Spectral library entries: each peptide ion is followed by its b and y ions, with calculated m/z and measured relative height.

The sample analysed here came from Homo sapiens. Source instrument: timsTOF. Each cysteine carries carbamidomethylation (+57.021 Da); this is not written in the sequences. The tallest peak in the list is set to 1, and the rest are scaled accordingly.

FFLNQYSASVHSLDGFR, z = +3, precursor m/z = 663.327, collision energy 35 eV
1175.580  0.28 y11, 1157.563  0.40 b10
1088.548  0.24 y10, 1017.511  0.29 y9
930.479  0.37 y8, 920.952  1.00 y16²⁺
847.418  0.56 y15²⁺, 831.411  0.44 y7
805.386  0.42 b14²⁺, 790.876  0.64 y14²⁺
733.855  0.53 y13²⁺, 694.352  0.58 y6
669.826  0.45 y12²⁺, 650.330  0.24 b5
647.814  0.15 b11²⁺, 607.320  0.31 y5
588.294  0.62 y11²⁺, 544.778  0.62 y10²⁺
522.271  0.34 b4, 509.259  0.54 y9²⁺
494.236  0.19 y4, 379.209  0.54 y3
322.187  0.58 y2, 295.144  0.45 b2

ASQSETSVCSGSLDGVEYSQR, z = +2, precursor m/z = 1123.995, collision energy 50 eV
1694.717  0.39 b17, 1565.675  0.46 b16
1457.633  0.35 y13, 1297.602  0.17 y12
1210.570  0.41 y11, 1153.548  0.07 y10
1094.442  0.15 b11, 1066.516  0.49 y9
1037.420  0.72 b10, 953.432  0.36 y8
950.388  0.07 b9, 838.405  0.24 y7
790.358  0.46 b8, 781.384  0.46 y6
691.289  0.27 b7, 682.315  0.54 y5
604.257  0.71 b6, 553.273  0.39 y4
503.210  0.47 b5, 390.210  0.66 y3
374.167  0.91 b4, 303.178  1.00 y2
287.135  0.80 b3

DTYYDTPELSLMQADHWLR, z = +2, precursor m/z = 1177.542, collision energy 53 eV
1256.620  0.58 y10, 1169.588  0.33 y9
1098.463  0.33 b9, 1056.504  0.64 y8
925.464  0.49 y7, 797.405  0.41 y6
759.283  0.49 b6, 726.368  0.53 y5
658.235  0.63 b5, 611.341  0.66 y4
543.209  1.00 b4, 474.282  0.58 y3
380.145  0.52 b3, 288.203  0.62 y2

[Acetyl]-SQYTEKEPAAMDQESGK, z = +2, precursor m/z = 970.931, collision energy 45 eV
1419.642  0.99 y13, 1290.599  0.36 y12
1147.527  0.71 b10, 1076.490  0.34 b9
1033.462  0.33 y10, 908.400  0.12 b7
865.372  0.96 y8, 794.335  0.55 y7
779.357  1.00 b6, 663.294  0.50 y6
651.262  0.82 b5, 548.267  0.80 y5
522.219  0.59 b4, 420.209  0.91 y4

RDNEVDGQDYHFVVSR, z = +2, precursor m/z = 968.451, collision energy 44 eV
1674.751  0.46 b14, 1029.423  0.93 b9
1022.505  0.46 y8, 907.478  0.58 y7
744.415  0.20 y6, 729.316  1.00 b6
614.289  0.69 b5

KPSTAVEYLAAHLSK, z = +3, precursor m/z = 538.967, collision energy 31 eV
902.509  0.37 y8, 876.446  0.50 b8
739.446  0.33 y7, 713.383  0.44 b7
695.372  0.55 y13²⁺, 626.362  1.00 y6
584.340  0.43 b6, 555.325  0.60 y5
485.272  0.63 b5, 484.288  0.27 y4
347.229  0.49 y3

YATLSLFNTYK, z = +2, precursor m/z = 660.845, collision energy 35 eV
1157.620  0.81 y10, 1086.583  0.53 y9
1011.515  0.08 b9, 985.535  0.83 y8
872.451  0.30 y7, 796.424  0.38 b7
785.419  0.43 y6, 672.335  0.82 y5
525.267  0.51 y4, 336.155  1.00 b3
235.108  0.40 b2